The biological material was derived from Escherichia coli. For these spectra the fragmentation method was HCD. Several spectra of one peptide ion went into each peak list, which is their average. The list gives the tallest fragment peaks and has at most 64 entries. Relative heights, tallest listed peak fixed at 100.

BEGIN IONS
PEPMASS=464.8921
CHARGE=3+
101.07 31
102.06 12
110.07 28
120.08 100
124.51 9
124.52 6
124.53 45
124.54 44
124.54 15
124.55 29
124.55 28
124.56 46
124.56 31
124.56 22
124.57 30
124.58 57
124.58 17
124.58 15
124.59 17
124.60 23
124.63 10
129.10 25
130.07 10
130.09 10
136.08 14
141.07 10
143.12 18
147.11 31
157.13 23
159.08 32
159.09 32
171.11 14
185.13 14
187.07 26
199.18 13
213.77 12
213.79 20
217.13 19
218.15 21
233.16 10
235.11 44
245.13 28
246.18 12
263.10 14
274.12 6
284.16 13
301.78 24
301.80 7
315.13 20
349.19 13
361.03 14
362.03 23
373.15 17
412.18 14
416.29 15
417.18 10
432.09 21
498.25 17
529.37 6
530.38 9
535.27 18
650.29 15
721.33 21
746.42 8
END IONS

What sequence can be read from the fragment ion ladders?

Precursor m/z 464.8921 at 3+ works out to 1391.654 Da neutral mass.

y series, reading in from the C-terminus, initial value water plus a proton (19.018):
y1 147.11: +128.09 = K
y2 218.15: +71.04 = A
y3 349.19: +131.04 = M
y4 535.27: +186.08 = W
y5 650.29: +115.02 = D
y6 721.33: +71.04 = A
Mass difference, last y ion to MH+: 671.33 = an unresolved gap

b series read N-terminus first; origin at a proton (1.007):
b 187.07: +186.06 = a gap that could be W, or A + D, or E + G
b 315.13: +128.06 = Q
b 412.18: +97.05 = P

b 412.18 plus y 721.33 differs from the neutral mass plus two protons by 260.16 = a gap that could be F + L/I

Sequence with mass gaps: [186.06]QP[260.16]ADWMAK.

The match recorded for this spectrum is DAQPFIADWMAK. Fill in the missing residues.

DA accounts for the 186.06 gap (calc. 186.064).
FI accounts for the 260.16 gap (calc. 260.152).
The whole peptide comes to 1391.654 Da, against 1391.654 measured.

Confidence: 99%
Peak identities: {"y1": 147.11, "y2": 218.15, "y3": 349.19, "y4": 535.27, "y5": 650.29, "y6": 721.33, "b2": 187.07, "b3": 315.13, "b4": 412.18, "y1-H2O": 129.10, "y1-NH3": 130.09, "a2": 159.08, "int ADW": 373.15, "imm. Q": 101.07, "imm. F": 120.08, "imm. W": 159.09}